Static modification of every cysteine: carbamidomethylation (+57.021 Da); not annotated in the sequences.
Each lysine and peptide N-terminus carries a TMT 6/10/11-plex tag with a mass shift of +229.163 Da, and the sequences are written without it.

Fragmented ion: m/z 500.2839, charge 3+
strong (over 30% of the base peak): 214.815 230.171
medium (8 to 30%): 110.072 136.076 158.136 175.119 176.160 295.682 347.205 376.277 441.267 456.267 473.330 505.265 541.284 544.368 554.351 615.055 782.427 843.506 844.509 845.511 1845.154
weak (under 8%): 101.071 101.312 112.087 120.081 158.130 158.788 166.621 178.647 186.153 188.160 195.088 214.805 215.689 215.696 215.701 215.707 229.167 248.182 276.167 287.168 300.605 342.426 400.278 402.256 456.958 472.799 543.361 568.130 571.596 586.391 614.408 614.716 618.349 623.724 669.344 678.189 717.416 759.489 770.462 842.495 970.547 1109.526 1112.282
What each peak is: intact tag = 230.171; imm. H = 110.072; y1 = 175.119; b2 = 505.265; y5 = 541.284; y7 = 782.427; b3-CH4SO = 554.351; b2-CH4SO = 441.267; y3 = 347.205; b4 = 717.416; b3 = 618.349; imm. R-NH3 = 112.087; y6 = 669.344; y2 = 276.167; imm. Q = 101.071
Call: M(ox)QIVLQGHATR (0.99)
Modifications: oxidation on M1 | Elemental formula: C61[13C]4H112N19[15N]O18S | Monoisotopic mass: 1497.8289 Da | Mass error: +0.7 ppm | Matched intensity: 36% | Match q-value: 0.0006 | From protein: Zinc finger protein 143 (ZNF143, P52747) | Taxon: Homo sapiens | Neutral mass: 1497.830 Da

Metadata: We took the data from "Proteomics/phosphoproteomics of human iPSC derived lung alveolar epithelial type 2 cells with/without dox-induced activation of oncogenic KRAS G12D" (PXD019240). Source species: Homo sapiens. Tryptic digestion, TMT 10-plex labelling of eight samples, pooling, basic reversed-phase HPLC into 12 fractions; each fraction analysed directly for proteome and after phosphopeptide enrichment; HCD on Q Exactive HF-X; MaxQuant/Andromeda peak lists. The digesting enzyme was trypsin. The instrument used was Q Exactive HF-X. Charge deconvolution was applied to those fragments whose charge was readable.